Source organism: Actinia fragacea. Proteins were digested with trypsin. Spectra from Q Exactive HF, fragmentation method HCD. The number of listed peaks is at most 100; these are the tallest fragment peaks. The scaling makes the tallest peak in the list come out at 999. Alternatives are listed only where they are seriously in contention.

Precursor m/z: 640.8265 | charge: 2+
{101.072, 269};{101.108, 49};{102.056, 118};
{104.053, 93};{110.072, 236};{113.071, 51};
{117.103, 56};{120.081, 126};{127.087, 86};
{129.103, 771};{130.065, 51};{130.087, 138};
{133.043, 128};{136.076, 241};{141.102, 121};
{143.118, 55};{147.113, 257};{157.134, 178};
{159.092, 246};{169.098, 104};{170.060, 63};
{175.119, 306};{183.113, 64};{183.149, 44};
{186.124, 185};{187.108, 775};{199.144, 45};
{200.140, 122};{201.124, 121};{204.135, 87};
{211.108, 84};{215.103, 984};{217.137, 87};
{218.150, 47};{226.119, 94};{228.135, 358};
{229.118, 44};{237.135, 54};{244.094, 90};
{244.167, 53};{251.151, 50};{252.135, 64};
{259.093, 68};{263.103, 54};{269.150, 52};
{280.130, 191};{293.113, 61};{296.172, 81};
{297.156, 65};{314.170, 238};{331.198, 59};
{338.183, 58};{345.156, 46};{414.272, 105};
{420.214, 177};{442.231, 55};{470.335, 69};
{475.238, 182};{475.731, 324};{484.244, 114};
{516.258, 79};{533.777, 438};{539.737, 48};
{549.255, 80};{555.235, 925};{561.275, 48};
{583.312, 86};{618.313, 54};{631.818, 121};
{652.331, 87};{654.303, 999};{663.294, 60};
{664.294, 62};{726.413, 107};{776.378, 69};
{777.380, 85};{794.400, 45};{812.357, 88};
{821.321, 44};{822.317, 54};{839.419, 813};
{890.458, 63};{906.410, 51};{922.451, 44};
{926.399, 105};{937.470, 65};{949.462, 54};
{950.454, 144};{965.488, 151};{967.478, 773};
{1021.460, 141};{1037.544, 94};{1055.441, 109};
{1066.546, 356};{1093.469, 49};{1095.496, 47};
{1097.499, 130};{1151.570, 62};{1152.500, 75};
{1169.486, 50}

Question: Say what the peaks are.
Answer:
654.303	y5
215.103	b2
555.235	y4
839.419	y6
187.108	a2
967.478	y7
533.777	y8(2+)
228.135	int(VQ)
1066.546	y8
475.731	y7-NH3(2+)
175.119	y1
101.072	immonium Q
136.076	immonium Y
314.170	b3
420.214	y6(2+)
950.454	y7-NH3
133.043	immonium C(cam)
200.140	int(VQ-CO)
631.818	precursor-H2O(2+)
484.244	y7(2+)
726.413	b6
583.312	y9(2+)
338.183	y2
442.231	b4
199.144	int(VV)

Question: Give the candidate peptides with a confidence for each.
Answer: DVVQK(cam)VGC(cam)YR
Estimated confidence: fairly high, 90%

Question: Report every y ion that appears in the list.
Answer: y1, y2, y4, y5, y6, y7, y8 and y9.

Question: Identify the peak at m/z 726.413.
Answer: The peak at m/z 726.413 is assigned to b6, which represents the first 6 residues (DVVQKV), charge 1+.

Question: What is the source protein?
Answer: Uncharacterized protein LOC116308307 (LOC116308307, A0A6P8J3G8, Actinia tenebrosa), residues 36 to 45.

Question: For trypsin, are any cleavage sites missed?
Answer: No, none.